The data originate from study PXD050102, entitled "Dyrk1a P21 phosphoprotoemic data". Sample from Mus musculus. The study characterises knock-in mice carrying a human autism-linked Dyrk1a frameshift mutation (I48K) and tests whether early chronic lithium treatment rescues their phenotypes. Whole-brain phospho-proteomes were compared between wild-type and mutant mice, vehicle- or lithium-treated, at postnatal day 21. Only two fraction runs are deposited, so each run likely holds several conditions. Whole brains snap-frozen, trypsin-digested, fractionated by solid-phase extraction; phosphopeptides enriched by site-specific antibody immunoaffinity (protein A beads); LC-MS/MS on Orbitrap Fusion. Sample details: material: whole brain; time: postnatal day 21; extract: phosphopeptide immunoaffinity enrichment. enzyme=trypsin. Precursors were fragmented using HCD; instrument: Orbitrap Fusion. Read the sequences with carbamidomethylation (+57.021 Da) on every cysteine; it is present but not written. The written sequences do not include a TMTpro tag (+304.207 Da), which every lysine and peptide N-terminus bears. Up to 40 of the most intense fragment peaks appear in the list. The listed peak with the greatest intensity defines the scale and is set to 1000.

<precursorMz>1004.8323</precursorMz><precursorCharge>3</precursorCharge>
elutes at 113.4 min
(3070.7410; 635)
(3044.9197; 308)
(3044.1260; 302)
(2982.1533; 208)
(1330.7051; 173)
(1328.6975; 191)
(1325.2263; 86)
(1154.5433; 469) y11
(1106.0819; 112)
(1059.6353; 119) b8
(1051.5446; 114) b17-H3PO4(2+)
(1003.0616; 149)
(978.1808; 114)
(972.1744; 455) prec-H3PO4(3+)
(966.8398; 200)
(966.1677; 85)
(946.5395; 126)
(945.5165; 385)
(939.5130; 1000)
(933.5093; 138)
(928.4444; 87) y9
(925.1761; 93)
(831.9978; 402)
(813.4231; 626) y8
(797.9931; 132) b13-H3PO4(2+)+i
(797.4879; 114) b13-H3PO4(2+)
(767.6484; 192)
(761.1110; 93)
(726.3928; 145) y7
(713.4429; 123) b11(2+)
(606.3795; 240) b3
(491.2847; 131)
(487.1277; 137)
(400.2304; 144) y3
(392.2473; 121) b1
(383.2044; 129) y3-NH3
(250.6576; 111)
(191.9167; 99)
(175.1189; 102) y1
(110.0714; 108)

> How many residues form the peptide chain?
Residue count: 25.

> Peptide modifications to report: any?
Yes. Present: phosphorylation on S13 and phosphorylation on S14.

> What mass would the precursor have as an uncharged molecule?
3011.475 Da. Working: subtract the proton mass 1.00728 from the m/z, then multiply by 3.

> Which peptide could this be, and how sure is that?
* STLPATALPLRVS(+79.97)S(+79.97)PEDSPAGTPQR - confident, 99%